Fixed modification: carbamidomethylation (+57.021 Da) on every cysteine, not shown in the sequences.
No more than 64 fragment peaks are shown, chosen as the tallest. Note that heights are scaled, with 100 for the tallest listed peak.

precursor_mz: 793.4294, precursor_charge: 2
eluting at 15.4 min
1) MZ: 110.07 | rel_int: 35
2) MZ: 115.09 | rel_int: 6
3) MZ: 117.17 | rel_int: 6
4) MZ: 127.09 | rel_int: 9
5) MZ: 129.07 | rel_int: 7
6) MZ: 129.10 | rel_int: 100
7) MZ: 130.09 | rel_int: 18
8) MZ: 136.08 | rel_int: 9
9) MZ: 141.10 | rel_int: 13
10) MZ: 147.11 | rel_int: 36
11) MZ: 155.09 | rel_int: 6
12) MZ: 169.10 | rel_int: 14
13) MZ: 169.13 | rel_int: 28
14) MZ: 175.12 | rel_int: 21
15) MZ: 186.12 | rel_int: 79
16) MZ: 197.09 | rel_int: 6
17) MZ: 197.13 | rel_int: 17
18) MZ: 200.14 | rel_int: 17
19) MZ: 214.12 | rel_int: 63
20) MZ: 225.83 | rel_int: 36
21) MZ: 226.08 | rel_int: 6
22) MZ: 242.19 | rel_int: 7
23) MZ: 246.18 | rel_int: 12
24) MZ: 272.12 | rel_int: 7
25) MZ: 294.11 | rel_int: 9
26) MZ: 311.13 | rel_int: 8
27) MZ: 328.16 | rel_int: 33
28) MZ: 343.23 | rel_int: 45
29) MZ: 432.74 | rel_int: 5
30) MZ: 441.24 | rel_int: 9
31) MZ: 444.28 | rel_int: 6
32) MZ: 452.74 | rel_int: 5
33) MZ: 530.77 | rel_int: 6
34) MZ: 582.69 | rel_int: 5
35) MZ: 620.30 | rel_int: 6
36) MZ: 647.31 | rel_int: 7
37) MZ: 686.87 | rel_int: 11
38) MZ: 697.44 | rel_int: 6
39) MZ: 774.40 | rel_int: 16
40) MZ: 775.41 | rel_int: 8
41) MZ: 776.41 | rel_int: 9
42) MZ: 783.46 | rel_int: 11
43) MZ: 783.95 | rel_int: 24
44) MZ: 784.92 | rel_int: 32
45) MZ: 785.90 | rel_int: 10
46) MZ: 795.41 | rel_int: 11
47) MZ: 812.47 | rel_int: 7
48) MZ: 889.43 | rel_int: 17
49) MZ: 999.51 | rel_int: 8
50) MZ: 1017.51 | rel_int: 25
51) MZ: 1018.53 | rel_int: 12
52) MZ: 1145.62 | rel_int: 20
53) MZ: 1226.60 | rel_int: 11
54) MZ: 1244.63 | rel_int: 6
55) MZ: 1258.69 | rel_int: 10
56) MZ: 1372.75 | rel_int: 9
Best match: NVNLKKDSENTPVK (0.99)
Molecular formula: C67H116N20O24; Theoretical neutral mass: 1584.8471 Da; Explained intensity: 66%; Backbone bonds with an ion: 10 of 13; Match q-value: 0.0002; Protein match: SWI/SNF complex subunit SMARCC1 (SMARCC1, Q92922); Protein's organism: Homo sapiens; Order taken from the database: N1-V2, S8-N10
Peak identities: 147.11 -> y1, 246.18 -> y2, 343.23 -> y3, 444.28 -> y4, 774.40 -> y7, 889.43 -> y8, 1017.51 -> y9, 1145.62 -> y10, 1258.69 -> y11, 1372.75 -> y12, 686.87 -> y12++, 214.12 -> b2, 328.16 -> b3, 441.24 -> b4, 697.44 -> b6, 812.47 -> b7, 129.10 -> y1-H2O, 130.09 -> y1-NH3, 999.51 -> y9-H2O, 197.09 -> b2-NH3, 311.13 -> b3-NH3, 1226.60 -> b11-NH3, 186.12 -> a2, 784.92 -> precursor-NH3++, 169.13 -> int. PV-CO, 197.13 -> int. PV, 242.19 -> int. LK

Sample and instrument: Sampled organism(s): Homo sapiens. Proteins were cut into peptides with trypsin. The instrument was Q Exactive, and the fragmentation method was HCD.